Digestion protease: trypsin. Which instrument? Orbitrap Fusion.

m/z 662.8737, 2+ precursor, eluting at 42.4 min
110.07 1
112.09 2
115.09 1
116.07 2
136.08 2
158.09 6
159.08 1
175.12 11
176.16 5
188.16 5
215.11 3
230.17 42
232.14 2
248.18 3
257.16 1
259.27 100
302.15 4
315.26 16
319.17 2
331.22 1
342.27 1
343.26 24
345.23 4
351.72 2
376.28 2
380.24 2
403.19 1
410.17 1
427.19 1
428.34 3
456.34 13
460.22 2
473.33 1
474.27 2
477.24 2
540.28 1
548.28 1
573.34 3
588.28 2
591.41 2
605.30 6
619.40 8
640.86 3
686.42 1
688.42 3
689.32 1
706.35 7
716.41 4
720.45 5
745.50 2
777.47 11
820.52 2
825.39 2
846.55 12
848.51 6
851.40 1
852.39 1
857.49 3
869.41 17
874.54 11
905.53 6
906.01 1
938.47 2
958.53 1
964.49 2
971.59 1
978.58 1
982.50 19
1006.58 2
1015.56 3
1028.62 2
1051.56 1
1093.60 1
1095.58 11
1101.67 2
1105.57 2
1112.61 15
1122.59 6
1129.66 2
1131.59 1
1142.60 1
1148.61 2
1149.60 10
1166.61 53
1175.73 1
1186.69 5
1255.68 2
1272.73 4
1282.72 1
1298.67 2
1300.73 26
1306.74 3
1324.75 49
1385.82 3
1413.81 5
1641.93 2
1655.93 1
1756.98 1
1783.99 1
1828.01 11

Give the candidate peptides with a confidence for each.
[TMT6plex]-LIYTGAGTSGR (99%)

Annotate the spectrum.
112.09 (immonium R-NH3); 136.08 (immonium Y); 158.09 (y1-NH3); 175.12 (y1); 215.11 (y2-NH3); 230.17 (intact tag); 232.14 (y2); 302.15 (y3-NH3); 315.26 (a1); 319.17 (y3); 343.26 (b1); 403.19 (y4-NH3); 428.34 (a2); 456.34 (b2); 460.22 (y5-NH3); 477.24 (y5); 548.28 (y6); 588.28 (y7-NH3); 591.41 (a3); 605.30 (y7); 619.40 (b3); 689.32 (y8-NH3); 706.35 (y8); 720.45 (b4); 777.47 (b5); 820.52 (a6); 848.51 (b6); 851.40 (y9-H2O); 852.39 (y9-NH3); 869.41 (y9); 905.53 (b7); 964.49 (y10-H2O); 978.58 (a8); 982.50 (y10); 1006.58 (b8); 1324.75 (precursor)
Likely co-fragmented peptide: [TMT6plex]-TK[TMT6plex]GEPGTGNIVEAVR [z=3] - 345.23 (y3); 474.27 (y4); 573.34 (y5); 686.42 (y6); 745.50 (b3); 857.49 (y8); 874.54 (b4); 958.53 (y9); 971.59 (b5); 1015.56 (y10); 1028.62 (b6); 1112.61 (y11); 1129.66 (b7); 1186.69 (b8); 1298.67 (y13); 1300.73 (b9); 1413.81 (b10); 1641.93 (b12); 1655.93 (y14)